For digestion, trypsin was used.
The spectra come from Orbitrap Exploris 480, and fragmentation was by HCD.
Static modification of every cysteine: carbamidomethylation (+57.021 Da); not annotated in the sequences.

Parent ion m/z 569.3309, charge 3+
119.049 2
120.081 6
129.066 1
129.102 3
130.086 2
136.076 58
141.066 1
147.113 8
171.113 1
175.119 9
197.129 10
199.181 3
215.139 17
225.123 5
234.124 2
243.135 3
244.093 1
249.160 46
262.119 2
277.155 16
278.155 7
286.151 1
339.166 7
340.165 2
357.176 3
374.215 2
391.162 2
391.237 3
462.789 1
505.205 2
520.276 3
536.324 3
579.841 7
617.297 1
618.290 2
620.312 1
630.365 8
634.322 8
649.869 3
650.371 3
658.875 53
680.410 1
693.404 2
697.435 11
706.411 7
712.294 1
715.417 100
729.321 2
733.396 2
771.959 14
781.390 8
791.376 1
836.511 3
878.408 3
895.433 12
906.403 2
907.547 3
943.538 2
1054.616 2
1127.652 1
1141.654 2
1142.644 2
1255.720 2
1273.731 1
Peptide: YLLGTSFARPLIAQR
Confidence: 99%
Modified residues: none
Elemental formula: C79H128N22O20
Monoisotopic mass: 1704.9675 Da
Intensity explained: 72%
Backbone bonds with an ion: 10 of 14
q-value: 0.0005
Stretches of unproven order: A8-R9, P10-I12, A13-Q14
Fragment ions: 175.119 -> y1, 374.215 -> y3, 697.435 -> y6, 462.789 -> y8++, 536.324 -> y9++, 579.841 -> y10++, 630.365 -> y11++, 658.875 -> y12++, 715.417 -> y13++, 771.959 -> y14++, 277.155 -> b2, 286.151 -> y2-NH3, 680.410 -> y6-NH3, 836.511 -> y7-NH3, 907.547 -> y8-NH3, 1054.616 -> y9-NH3, 1141.654 -> y10-NH3, 649.869 -> y12-H2O++, 706.411 -> y13-H2O++, 693.404 -> b13-H2O++, 249.160 -> a2, 171.113 -> int. LG, 120.081 -> F immonium, 136.076 -> Y immonium, 650.371 -> y12-H2O++ isotope